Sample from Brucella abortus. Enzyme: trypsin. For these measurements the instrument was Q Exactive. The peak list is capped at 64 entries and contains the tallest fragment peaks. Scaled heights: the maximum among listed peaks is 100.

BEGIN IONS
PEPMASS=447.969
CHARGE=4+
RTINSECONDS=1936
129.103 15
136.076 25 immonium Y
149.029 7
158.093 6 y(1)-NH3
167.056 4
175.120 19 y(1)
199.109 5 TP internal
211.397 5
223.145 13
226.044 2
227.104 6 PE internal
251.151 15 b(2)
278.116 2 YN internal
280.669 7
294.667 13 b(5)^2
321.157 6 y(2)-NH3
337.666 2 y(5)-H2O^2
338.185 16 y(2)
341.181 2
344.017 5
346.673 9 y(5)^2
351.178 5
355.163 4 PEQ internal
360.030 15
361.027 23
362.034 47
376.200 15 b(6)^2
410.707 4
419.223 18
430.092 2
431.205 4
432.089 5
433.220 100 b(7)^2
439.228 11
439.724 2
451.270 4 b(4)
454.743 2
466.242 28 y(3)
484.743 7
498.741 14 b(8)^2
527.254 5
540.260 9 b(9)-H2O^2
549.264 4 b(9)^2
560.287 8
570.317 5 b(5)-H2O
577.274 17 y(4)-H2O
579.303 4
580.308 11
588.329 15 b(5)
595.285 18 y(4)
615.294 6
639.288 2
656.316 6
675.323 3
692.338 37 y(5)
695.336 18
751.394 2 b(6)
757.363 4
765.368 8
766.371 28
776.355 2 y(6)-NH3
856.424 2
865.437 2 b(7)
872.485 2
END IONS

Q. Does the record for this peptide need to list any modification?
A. No.

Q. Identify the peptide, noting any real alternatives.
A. HLVTHYNMTPEQYR, 99%

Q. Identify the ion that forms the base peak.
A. The signal at m/z 433.220 is annotated b(7)^2: the first 7 residues (HLVTHYN), charge 2+.

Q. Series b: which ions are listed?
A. b2, b4, b5, b6, b7, b8 and b9.